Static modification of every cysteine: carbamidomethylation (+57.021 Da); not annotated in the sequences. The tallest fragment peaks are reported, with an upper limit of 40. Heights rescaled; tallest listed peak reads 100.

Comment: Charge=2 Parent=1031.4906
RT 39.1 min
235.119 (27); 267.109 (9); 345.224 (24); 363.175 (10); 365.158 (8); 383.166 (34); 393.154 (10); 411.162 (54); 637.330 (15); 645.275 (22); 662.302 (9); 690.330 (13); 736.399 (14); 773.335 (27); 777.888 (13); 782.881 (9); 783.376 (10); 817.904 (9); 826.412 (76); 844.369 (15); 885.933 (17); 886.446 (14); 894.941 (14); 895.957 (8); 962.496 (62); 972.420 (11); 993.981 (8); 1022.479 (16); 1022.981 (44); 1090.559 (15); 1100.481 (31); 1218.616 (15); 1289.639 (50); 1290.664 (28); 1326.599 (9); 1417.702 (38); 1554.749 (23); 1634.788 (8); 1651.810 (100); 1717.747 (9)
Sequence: GSEHPHQAQQPEVYELRG 0.99
PTMs: none | Formula: C88H132N28O30 | Explained intensity: 92% | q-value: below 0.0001 | Precursor neutral mass: 2060.967 Da
Labelled peaks: 235.12 (int(HP)), 267.11 (int(EH)), 345.22 (y3+), 363.18 (int(PHQ)), 383.17 (a4+), 393.15 (b4-H2O+), 411.16 (b4+), 637.33 (y5+), 645.28 (b6+), 690.33 (int(PHQAQQ)), 736.40 (y6+), 773.34 (b7+), 777.89 (y13++), 817.90 (y14-NH3++), 826.41 (y14++), 844.37 (b8+), 885.93 (y15-H2O++), 886.45 (y15-NH3++), 894.94 (y15++), 962.50 (y8+), 972.42 (b9+), 993.98 (b17++), 1022.48 (prec-H2O++), 1022.98 (prec-NH3++), 1090.56 (y9+), 1100.48 (b10+), 1218.62 (y10+), 1289.64 (y11+), 1326.60 (b12+), 1417.70 (y12+), 1554.75 (y13+), 1634.79 (y14-NH3+), 1651.81 (y14+), 1717.75 (b15+)

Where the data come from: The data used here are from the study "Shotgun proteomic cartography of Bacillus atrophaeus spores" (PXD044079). In terms of species, the sample is from Bacillus atrophaeus ATCC 9372. Sample conditions: strain: ATCC 9372; material: spores; extract: SDS-PAGE single band, trypsin digest. Proteins were subjected to digestion with trypsin. The instrument was Q Exactive HF.